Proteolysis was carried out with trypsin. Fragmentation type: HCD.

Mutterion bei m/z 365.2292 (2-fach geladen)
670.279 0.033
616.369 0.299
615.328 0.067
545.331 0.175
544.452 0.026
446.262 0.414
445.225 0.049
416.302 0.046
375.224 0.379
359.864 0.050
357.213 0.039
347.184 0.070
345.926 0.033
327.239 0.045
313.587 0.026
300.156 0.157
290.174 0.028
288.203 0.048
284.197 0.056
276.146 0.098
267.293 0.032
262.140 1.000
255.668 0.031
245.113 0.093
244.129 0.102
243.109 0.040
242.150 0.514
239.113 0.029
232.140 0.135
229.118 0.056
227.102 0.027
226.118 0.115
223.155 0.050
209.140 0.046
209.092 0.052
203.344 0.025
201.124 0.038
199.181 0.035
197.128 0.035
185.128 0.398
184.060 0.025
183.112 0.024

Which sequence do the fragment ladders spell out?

Charge 2+ and m/z 365.2292 put the neutral mass of the precursor at 728.444 Da.

y ladder (C-terminus first), start = water + proton (19.018):
y2 262.140: +243.122 = maybe D + K, or R + S; order not shown
y3 375.224: +113.084 = L/I
y4 446.262: +71.038 = A
y5 545.331: +99.069 = V
y6 616.369: +71.038 = A
Subtract the last y ion from the whole peptide (MH+): 113.08 = L/I

Series: b; read from: N-terminus; start: a proton (1.007):
b2 185.128: +184.121 = maybe A + L/I; order not shown
b3 284.197: +99.069 = V

Partial sequence: LAVAL[243.122]. Each L may be isoleucine.

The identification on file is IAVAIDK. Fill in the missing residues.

DK accounts for the 243.122 gap (calc. 243.122).
Its calculated mass is 728.443 Da, and the precursor gives 728.444.

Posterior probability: 99%
Assignments: 185.128 b2+, 201.124 ID-CO internal, 229.118 ID internal, 242.150 AVA internal, 244.129 y2-H2O+, 245.113 y2-NH3+, 262.140 y2+, 284.197 b3+, 300.156 AID internal, 357.213 y3-H2O+, 375.224 y3+, 446.262 y4+, 545.331 y5+, 616.369 y6+